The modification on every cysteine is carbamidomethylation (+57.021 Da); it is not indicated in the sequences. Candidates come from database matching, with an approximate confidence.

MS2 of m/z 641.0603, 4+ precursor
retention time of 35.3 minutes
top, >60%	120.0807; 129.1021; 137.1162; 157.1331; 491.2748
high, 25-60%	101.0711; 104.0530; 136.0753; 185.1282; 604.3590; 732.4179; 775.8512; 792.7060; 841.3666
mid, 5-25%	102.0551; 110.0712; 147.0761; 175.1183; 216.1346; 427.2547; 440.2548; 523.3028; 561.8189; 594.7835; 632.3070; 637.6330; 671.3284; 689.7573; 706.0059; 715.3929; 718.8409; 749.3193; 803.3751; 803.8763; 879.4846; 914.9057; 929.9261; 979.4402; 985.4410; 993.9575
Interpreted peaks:
* 175.12 = y1 +R
* 491.27 = y4 +GKM
* 604.36 = y5 +I
* 732.42 = y6 +Q
* 879.48 = y7 +F
* 929.93 = y16²⁺
* 993.96 = y17²⁺ +Q
* 792.71 = y21³⁺
* 594.78 = y21⁴⁺
* 185.13 = b2 +AL
* 718.84 = b14²⁺
* 775.85 = b15²⁺ +N
* 841.37 = b16²⁺ +M
* 914.91 = b17²⁺ +F
* 715.39 = y6-NH3
* 985.44 = y17-NH3²⁺
* 157.13 = a2
* 216.13 = internal SK
* 101.07 = Imm-Q
* 104.05 = Imm-M
* 120.08 = Imm-F
Assignment: ALSSSKQSSSSRDDNMFQIGKMR with an M+1 precursor
Certainty: fairly high, 90%
Elemental formula: C103H174N34O38S2
Calculated mass: 2559.2170 Da
Share of listed intensity explained: 65%
Cleavages seen: 10 of 22
Source protein: Activated RNA polymerase II transcriptional coactivator p15 (SUB1, P53999)
Precursor neutral mass: 2560.212 Da (M+1 peak)

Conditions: Origin (species): Homo sapiens. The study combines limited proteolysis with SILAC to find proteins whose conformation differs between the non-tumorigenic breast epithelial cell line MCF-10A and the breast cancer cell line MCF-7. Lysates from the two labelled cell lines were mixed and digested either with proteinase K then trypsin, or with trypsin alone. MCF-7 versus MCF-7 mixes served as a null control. Conditions of this sample: material: cell lysate; method: SILAC, Q Exactive; silac pair: MCF-10A vs MCF-7. enzyme=trypsin. Fragmentation = HCD.